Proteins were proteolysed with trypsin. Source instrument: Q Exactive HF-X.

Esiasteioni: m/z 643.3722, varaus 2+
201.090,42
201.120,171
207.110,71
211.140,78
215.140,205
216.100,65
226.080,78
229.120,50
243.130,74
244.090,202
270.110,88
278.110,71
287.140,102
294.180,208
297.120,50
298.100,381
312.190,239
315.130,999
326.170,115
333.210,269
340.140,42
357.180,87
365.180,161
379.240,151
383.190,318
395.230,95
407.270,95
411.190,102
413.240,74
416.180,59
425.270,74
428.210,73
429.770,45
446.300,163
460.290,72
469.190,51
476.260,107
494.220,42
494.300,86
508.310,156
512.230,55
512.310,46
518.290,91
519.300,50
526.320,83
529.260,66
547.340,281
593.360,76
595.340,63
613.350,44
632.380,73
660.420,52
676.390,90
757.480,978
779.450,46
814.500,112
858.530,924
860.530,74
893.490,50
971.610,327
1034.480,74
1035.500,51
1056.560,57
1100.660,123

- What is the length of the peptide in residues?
  The peptide is 12 residues long.

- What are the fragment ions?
  315.130 -> b_3, 757.480 -> y_7, 858.530 -> y_8, 298.100 -> b_3-NH3, 971.610 -> y_9, 547.340 -> y_5, 333.210 -> y_3, 312.190 -> int(ITP), 294.180 -> int(ITP-H2O), 215.140 -> int(IT), 244.090 -> int(NE), 446.300 -> y_4, 379.240 -> y_7++, 1100.660 -> y_10, 287.140 -> a_3, 411.190 -> b_4-NH3, 226.080 -> int(NE-H2O), 413.240 -> int(TPIT), 428.210 -> b_4, 529.260 -> b_5, 512.230 -> b_5-NH3, 660.420 -> y_6, 297.120 -> b_3-H2O, 512.310 -> int(PITIS), 429.770 -> y_8++

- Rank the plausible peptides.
  ANEITPITISVK
Certainty: confident

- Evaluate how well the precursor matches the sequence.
  That is an error of +0.7 ppm, since the calculated m/z is 643.3717.

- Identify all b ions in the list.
  b3, b4 and b5.

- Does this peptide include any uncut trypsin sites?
  None present.

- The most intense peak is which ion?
  At m/z 315.130 the ion is b_3, which denotes the first 3 residues (ANE), charge 1+.